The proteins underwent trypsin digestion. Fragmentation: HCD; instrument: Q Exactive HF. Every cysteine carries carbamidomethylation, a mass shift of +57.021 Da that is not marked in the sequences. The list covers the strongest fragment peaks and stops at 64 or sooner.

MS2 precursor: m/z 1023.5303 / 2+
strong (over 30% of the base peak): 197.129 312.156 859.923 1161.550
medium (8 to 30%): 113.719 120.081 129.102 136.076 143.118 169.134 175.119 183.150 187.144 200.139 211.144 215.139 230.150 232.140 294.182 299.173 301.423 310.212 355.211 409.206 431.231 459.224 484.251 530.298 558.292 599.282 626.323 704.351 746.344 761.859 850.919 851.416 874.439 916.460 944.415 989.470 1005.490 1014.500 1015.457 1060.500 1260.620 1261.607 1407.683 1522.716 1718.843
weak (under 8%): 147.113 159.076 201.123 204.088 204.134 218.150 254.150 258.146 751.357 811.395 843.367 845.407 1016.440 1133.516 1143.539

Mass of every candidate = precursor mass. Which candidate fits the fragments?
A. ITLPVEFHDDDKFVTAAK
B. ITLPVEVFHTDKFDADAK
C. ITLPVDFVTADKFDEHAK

ITLPVDFVTADKFDEHAK, option C. Per candidate, the matched b and y ions number 9 for A, 9 for B and 20 for C.

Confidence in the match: secure, 99%
Peak assignments:
| m/z | ion |
|---|---|
| 147.113 | y1 |
| 218.150 | y2 |
| 355.211 | y3 |
| 484.251 | y4 |
| 599.282 | y5 |
| 746.344 | y6 |
| 874.439 | y7 |
| 989.470 | y8 |
| 1060.500 | y9 |
| 1161.550 | y10 |
| 1260.620 | y11 |
| 1407.683 | y12 |
| 704.351 | y12++ |
| 1522.716 | y13 |
| 761.859 | y13++ |
| 811.395 | y14++ |
| 1718.843 | y15 |
| 859.923 | y15++ |
| 916.460 | y16++ |
| 215.139 | b2 |
| 129.102 | y1-H2O |
| 200.139 | y2-H2O |
| 201.123 | y2-NH3 |
| 1143.539 | y10-H2O |
| 850.919 | y15-H2O++ |
| 851.416 | y15-NH3++ |
| 197.129 | b2-H2O |
| 310.212 | b3-H2O |
| 187.144 | a2 |
| 183.150 | LP-CO internal |
| 211.144 | LP internal |
| 312.156 | PVD internal |
| 459.224 | PVDF internal |
| 558.292 | PVDFV internal |
| 120.081 | F immonium |